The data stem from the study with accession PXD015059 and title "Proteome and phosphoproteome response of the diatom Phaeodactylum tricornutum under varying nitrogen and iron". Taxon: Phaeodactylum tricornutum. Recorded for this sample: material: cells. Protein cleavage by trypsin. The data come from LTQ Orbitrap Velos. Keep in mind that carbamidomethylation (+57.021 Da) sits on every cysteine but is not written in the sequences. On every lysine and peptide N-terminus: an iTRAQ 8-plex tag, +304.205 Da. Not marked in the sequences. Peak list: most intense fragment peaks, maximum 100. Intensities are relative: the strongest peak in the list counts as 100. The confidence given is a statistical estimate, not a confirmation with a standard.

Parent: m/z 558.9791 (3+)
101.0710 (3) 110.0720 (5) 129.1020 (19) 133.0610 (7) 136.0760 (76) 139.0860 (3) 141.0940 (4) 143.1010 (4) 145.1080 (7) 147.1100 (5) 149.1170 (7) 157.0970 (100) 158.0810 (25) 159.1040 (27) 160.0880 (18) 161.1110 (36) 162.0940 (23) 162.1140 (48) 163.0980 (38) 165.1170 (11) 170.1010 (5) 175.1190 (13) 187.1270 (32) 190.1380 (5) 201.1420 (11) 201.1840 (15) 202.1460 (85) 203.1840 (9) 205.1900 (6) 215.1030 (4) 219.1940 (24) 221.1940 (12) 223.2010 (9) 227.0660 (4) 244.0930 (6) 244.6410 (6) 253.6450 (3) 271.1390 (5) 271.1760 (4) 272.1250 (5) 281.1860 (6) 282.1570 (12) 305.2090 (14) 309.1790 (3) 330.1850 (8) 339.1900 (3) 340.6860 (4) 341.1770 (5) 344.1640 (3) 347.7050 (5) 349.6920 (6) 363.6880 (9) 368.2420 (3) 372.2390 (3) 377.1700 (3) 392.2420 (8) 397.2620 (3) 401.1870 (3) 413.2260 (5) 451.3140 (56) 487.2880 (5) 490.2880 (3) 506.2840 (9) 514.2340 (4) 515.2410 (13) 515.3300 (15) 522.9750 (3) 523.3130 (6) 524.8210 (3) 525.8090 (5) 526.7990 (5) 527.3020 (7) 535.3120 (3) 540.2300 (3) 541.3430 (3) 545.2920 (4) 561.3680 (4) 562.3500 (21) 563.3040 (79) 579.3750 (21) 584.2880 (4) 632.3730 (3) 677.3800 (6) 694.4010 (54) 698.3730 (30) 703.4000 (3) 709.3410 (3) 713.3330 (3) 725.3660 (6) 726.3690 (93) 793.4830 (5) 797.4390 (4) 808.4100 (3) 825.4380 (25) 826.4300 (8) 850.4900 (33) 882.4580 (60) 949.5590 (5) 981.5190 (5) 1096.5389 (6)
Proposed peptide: SNGYVGVDQK
Match confidence: 99%
Also possible: nothing close
Modified residues: only the fixed ones | Calculated monoisotopic mass: 1673.9198 Da | Protein: J domain-containing protein (PHATRDRAFT_27039, B7FXR6) | Location: 528-537 | Observed mass: 1673.915 Da
Ion assignments: b4+ 726.3690 | b3+ 563.3040 | imm. Y 136.0760 | b6+ 882.4580 | y1+ 451.3140 | y3+ 694.4010 | y5+ 850.4900 | a4+ 698.3730 | b5+ 825.4380 | y2+ 579.3750 | y2-NH3+ 562.3500 | cleaved tag 305.2090 | b2+ 506.2840 | b1+ 392.2420 | b8+ 1096.5389 | y3-NH3+ 677.3800 | y6+ 949.5590 | y3++ 347.7050 | internal GVD 272.1250 | b7+ 981.5190 | a5+ 797.4390 | b3-H2O+ 545.2920 | b4-NH3+ 709.3410 | a3+ 535.3120 | imm. Q 101.0710 | b5-NH3+ 808.4100 | y3-NH3++ 339.1900